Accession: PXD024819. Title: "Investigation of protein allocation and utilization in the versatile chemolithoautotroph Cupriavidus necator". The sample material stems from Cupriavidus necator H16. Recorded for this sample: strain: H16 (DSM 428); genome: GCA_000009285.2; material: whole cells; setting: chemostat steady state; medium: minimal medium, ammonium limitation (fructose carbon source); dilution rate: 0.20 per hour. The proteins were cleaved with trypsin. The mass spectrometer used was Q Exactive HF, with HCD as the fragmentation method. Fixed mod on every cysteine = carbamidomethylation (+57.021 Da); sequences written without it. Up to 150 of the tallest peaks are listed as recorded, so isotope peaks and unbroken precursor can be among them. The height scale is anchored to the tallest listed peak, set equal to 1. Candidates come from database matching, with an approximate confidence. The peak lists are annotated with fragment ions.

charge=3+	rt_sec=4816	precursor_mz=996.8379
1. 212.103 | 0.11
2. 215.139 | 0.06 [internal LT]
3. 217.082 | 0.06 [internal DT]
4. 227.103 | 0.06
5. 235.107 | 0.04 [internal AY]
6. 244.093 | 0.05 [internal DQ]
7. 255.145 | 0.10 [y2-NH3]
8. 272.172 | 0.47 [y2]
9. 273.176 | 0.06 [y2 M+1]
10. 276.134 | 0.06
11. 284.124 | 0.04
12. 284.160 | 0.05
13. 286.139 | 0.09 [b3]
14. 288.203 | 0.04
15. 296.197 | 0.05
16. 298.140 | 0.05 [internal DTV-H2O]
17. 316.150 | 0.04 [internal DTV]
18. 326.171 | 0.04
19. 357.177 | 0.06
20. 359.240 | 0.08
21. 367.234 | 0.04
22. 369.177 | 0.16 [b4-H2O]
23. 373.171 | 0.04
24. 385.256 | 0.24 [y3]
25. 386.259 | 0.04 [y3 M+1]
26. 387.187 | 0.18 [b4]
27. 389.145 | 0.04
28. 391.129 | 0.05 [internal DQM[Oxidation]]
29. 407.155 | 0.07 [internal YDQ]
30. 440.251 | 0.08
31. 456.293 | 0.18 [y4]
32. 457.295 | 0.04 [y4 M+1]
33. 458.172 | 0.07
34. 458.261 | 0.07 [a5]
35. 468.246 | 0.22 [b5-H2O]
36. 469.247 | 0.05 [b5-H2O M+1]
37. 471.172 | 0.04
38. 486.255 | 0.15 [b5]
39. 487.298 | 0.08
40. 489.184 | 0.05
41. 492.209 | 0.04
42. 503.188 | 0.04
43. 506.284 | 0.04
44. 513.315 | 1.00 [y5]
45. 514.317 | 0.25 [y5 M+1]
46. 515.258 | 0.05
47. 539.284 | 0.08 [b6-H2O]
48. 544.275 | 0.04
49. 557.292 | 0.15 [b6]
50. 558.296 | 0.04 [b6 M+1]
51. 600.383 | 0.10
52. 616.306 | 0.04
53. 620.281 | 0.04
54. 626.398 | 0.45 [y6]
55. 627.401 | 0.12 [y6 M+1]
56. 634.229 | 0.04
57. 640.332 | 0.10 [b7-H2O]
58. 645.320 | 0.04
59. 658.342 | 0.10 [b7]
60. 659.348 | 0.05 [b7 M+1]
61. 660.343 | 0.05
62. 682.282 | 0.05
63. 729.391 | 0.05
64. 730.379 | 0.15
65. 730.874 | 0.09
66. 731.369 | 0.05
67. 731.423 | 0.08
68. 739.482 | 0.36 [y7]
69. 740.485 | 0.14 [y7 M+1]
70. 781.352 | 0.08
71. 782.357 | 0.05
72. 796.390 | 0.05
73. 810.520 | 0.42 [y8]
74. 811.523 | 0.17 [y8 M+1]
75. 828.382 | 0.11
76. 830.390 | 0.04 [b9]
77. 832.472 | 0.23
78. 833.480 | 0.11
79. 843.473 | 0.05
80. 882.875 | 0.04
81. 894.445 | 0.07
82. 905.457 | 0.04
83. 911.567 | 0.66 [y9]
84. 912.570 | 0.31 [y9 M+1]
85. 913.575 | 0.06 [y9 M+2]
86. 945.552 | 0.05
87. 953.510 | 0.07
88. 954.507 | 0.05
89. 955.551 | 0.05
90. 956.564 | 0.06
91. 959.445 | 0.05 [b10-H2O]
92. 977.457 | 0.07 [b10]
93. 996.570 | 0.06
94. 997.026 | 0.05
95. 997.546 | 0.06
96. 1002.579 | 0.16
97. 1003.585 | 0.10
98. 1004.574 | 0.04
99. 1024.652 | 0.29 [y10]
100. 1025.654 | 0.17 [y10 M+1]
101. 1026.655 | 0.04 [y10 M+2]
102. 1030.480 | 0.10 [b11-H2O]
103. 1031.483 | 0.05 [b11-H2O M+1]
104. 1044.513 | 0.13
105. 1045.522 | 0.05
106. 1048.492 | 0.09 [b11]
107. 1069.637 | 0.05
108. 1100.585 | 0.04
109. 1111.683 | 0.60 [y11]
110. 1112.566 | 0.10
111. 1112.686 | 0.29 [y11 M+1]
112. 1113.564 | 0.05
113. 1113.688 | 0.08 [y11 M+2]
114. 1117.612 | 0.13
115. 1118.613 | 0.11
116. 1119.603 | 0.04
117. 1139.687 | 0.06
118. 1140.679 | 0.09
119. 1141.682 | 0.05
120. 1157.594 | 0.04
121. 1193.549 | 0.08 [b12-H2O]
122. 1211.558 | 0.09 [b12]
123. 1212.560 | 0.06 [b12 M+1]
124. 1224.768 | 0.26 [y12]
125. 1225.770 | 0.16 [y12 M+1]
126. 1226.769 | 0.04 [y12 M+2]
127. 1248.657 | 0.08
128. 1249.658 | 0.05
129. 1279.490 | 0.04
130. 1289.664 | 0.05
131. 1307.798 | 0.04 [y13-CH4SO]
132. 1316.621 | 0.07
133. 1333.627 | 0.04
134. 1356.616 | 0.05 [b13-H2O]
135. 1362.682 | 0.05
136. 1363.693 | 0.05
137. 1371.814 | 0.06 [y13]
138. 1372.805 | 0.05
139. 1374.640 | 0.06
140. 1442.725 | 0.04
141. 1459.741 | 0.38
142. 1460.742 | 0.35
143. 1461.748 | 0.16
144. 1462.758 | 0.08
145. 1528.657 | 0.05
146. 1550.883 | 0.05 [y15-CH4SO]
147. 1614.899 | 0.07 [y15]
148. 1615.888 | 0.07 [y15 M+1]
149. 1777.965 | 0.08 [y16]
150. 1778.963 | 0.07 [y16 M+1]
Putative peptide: GLDTVATGDFAYYDQM[Oxidation]LSLTALLGALPR
Chance of being right: 99%
Elemental formula: C134H210N32O43S
Calculated monoisotopic mass: 2987.4950 Da
Error: -1.1 ppm
From protein: 5-methyltetrahydropteroyltriglutamate--homocysteine methyltransferase (metE, Q0K0V6)
Order taken from the database: G1-D3, G8-D9, D14-Q15, P27-R28